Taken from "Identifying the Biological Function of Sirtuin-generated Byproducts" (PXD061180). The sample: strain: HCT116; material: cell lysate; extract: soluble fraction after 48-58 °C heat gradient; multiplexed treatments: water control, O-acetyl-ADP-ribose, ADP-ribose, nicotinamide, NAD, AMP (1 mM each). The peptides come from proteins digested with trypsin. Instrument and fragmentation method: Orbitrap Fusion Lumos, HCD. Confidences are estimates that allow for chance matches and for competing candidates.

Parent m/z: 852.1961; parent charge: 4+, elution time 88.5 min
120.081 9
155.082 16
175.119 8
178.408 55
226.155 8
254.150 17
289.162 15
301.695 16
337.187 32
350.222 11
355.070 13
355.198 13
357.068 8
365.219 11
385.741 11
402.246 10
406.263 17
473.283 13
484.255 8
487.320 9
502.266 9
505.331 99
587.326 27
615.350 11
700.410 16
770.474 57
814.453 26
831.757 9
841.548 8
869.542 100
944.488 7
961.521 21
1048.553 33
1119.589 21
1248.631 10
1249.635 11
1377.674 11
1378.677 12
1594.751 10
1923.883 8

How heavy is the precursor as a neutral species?
Taking the proton mass 1.00728 off the m/z and then multiplying by 4 gives 3404.755 Da.

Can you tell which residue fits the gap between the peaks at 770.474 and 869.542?
The two peaks differ by 99.068; this matches valine (V), residue mass 99.068.

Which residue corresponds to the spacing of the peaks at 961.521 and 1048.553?
A difference of 87.032 is observed; it matches serine (S), residue mass 87.032.

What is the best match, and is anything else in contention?
(tmtpro)-TVPPAVPGVTFLSGGQSEEEASFNLNAINR
Confidence: firm, 99%

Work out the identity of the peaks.
175.119 is y1 | 289.162 is y2 | 402.246 is y3 | 473.283 is y4 | 587.326 is y5 | 700.410 is y6 | 814.453 is y7 | 961.521 is y8 | 1048.553 is y9 | 1119.589 is y10 | 1248.631 is y11 | 1377.674 is y12 | 406.263 is b1 | 505.331 is b2 | 770.474 is b5 | 869.542 is b6 | 944.488 is y8-NH3 | 487.320 is b2-H2O | 841.548 is a6 | 155.082 is int(PG) | 254.150 is int(VPG) | 355.198 is int(PGVT) | 365.219 is int(VPPA) | 502.266 is int(PGVTF) | 615.350 is int(PGVTFL) | 120.081 is immonium F | 1249.635 is y11 isotope | 1378.677 is y12 isotope

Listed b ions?
b1, b2, b5 and b6.